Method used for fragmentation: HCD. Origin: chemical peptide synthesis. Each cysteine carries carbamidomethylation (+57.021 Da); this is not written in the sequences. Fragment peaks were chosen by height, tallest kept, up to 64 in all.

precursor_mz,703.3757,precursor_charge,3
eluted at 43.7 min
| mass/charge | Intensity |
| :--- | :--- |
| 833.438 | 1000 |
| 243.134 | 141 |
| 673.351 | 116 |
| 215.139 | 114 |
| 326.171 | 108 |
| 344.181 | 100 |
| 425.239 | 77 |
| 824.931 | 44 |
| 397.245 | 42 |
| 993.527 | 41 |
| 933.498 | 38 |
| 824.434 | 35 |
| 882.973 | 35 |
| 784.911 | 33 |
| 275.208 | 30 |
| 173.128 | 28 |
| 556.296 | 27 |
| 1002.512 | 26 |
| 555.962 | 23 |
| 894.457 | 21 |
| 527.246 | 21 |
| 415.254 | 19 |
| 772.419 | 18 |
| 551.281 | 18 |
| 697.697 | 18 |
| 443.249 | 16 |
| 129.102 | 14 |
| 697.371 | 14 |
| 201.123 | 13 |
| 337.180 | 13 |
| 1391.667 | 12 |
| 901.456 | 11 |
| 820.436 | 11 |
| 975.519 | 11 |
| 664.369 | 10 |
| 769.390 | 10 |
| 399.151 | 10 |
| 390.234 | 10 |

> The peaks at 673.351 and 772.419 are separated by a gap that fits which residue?
The peaks are 99.068 apart, matching valine (V) with residue mass 99.068.

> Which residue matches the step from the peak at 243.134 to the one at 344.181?
The gap amounts to 101.047; the matching residue is threonine (T) at residue mass 101.048.

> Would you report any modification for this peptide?
None.

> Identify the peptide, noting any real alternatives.
LETVPPLNELTEVPGEDKK
How sure: 99%

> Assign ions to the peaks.
- 275.21: y2
- 390.23: y3
- 673.35: y6
- 337.18: y6++
- 772.42: y7
- 901.46: y8
- 1002.51: y9
- 784.91: y14++
- 833.44: y15++
- 882.97: y16++
- 933.50: y17++
- 243.13: b2
- 344.18: b3
- 443.25: b4
- 993.53: b9
- 129.10: y1-H2O
- 824.43: y15-H2O++
- 824.93: y15-NH3++
- 326.17: b3-H2O
- 425.24: b4-H2O
- 975.52: b9-H2O
- 215.14: a2
- 415.25: a4
- 697.37: precursor-H2O+++
- 697.70: precursor-NH3+++
- 173.13: internal TV-CO
- 201.12: internal TV
- 399.15: internal PGED
- 527.25: internal PGEDK
- 551.28: internal PPLNE
- 664.37: internal PPLNEL

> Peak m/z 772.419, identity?
The ion at m/z 772.419 is y7, corresponding to the last 7 residues (VPGEDKK), charge 1+.